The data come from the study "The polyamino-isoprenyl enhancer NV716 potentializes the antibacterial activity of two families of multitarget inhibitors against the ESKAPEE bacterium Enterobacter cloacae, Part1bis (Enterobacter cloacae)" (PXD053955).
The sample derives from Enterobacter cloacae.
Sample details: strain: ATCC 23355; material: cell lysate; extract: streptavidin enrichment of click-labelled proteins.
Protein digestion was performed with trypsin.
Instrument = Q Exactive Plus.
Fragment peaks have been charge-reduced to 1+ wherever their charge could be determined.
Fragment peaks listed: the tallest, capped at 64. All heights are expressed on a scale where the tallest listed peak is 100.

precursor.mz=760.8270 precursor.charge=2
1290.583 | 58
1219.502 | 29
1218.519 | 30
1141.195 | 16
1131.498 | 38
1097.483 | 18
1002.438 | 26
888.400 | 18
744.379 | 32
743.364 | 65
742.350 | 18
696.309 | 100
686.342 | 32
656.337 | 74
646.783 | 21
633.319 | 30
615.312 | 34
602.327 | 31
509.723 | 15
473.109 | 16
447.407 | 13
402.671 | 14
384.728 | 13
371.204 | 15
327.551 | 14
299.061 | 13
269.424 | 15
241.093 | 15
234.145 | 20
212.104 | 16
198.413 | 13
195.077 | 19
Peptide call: SSQSENSDSEVHSK (99%)
Calculated mass: 1519.6387 Da | Bond coverage: 7 of 13 | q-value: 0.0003 | Observed mass: 1519.639 Da | Order taken from the database: S1-Q3, S7-D8, S9-V11, S13-K14
Fragment assignments:
234.145 y2
371.204 y3
686.342 y6
888.400 y8
1002.438 y9
1131.498 y10
1218.519 y11